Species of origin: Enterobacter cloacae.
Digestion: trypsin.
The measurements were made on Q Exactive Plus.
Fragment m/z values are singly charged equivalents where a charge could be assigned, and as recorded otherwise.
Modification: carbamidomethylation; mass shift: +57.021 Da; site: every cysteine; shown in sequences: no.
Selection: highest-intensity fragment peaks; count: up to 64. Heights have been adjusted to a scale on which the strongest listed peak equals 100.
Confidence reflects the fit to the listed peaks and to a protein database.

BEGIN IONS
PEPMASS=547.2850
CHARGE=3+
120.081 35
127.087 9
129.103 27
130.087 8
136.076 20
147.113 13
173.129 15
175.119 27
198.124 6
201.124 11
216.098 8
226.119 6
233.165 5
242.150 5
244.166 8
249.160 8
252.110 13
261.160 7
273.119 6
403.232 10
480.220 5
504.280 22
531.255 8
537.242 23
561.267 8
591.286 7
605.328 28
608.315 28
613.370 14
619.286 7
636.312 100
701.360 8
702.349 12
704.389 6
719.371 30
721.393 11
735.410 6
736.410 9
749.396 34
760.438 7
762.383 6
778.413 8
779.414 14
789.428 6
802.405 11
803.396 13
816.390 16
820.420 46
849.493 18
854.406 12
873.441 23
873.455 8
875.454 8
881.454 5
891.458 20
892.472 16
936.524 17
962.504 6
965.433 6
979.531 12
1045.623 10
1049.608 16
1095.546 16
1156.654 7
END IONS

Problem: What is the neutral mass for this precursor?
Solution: M = (m/z − 1.00728) × 3 = 1638.833 Da.

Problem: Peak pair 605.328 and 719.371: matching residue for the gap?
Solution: The match is asparagine (N): gap 114.043, residue mass 114.043.

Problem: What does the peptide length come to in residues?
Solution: Length: 15 residues.

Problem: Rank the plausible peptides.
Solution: HNIDGVIATNTTLDR [very high, 99%]

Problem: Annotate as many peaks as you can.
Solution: {"175.12": "y1", "216.10": "TN internal", "252.11": "b2", "273.12": "y2-17", "403.23": "y3", "480.22": "b4", "504.28": "y4", "537.24": "b5", "605.33": "y5", "608.32": "a6", "619.29": "b6-17", "636.31": "b6", "701.36": "y6-18", "702.35": "y6-17", "719.37": "y6", "749.40": "b7", "873.44": "y8-18", "891.46": "y8"}

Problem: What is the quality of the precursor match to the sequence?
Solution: Computed m/z 547.2848, giving +0.4 ppm error.

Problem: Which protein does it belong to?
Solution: Dihydroorotate dehydrogenase (quinone) (pyrD, A0A4Q2E839), residues 237 to 251.